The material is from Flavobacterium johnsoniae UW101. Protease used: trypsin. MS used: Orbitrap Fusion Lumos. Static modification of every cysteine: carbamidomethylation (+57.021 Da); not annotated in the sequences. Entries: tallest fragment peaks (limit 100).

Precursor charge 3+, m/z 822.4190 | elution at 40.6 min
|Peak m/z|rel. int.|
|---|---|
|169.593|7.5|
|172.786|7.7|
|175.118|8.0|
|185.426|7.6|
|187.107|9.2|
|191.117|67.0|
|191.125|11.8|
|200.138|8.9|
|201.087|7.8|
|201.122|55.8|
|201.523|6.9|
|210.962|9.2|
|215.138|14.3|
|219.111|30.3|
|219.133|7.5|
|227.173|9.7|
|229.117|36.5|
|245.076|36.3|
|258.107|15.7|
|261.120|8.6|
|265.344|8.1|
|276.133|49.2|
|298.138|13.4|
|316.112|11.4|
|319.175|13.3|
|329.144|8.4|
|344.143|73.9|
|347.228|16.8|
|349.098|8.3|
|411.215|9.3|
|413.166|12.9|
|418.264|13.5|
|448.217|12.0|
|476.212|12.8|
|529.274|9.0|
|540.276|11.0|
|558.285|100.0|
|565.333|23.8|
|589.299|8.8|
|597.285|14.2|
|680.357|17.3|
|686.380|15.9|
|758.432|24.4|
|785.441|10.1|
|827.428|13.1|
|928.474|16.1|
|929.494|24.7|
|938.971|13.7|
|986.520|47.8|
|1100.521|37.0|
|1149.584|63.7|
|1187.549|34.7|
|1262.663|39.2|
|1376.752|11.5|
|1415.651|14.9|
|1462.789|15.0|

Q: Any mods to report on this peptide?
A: Nope.

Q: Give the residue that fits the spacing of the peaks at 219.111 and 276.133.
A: The residue mass of glycine (G) is 57.021, which matches the gap of 57.022.

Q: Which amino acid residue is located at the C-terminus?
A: Lysine, i.e. K.

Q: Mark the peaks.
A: y5 558.285; y6 +K 686.380; y7 +V 785.441; y9 +GS 929.494; y10 +G 986.520; y11 +Y 1149.584; y12 +L 1262.663; y14 +SI 1462.789; y18(2+) 938.971; b2 +AF 219.111; b3 +G 276.133; b5 +AE 476.212; b6 +I 589.299; y2-H2O 200.138; y2-NH3 201.122; y5-H2O 540.276; a2 191.117; a5 448.217; VS internal 187.107; AE internal 201.087; IL internal 227.173; EV internal 229.117; DE internal 245.076; GAE internal 258.107; ADE internal 316.112; DEV internal 344.143

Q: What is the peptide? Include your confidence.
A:
- AFGAEIADEVSILYGGSVKPENAK, probability 99%